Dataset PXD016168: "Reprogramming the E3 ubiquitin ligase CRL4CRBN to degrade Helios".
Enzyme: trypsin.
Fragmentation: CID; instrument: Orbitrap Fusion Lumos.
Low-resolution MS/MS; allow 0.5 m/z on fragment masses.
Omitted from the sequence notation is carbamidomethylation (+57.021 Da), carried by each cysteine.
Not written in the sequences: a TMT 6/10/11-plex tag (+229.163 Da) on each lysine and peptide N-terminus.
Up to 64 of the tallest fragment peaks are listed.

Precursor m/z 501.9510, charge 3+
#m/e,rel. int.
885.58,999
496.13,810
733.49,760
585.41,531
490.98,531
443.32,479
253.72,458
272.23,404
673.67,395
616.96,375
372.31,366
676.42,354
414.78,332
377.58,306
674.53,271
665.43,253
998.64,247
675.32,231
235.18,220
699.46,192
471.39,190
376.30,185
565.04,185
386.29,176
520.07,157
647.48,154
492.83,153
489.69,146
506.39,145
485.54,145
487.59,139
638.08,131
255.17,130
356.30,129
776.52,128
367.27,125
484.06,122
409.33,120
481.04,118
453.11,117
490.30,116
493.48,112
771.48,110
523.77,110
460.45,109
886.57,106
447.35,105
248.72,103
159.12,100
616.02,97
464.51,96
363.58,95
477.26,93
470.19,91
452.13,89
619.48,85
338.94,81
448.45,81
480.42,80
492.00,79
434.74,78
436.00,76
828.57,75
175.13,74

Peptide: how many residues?
Peptide length = 11 residues.

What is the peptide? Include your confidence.
LQNWGGLPHPR (99%)

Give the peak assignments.
175.13 y1
272.23 y2
409.33 y3
506.39 y4
253.72 y4++
619.48 y5
676.42 y6
338.94 y6++
733.49 y7
367.27 y7++
460.45 y8++
471.39 b2
585.41 b3
771.48 b4
828.57 b5
414.78 b5++
885.58 b6
998.64 b7
616.96 b9++
665.43 b10++
255.17 y2-NH3
490.98 b7-H2O++
443.32 b6++ or a2
496.13 prec-H2O+++
159.12 Imm-W
886.57 b6 iso1

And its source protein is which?
Probable RNA/DNA demethylase ALKBH6 (ALKBH6, Q3KRA9), residues 58 to 68.

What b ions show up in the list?
b2, b3, b4, b5, b6, b7, b9 and b10.

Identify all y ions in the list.
y1, y2, y3, y4, y5, y6, y7 and y8.

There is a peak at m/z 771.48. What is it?
Assignment for m/z 771.48: b4, i.e. the first 4 residues (LQNW), charge 1+.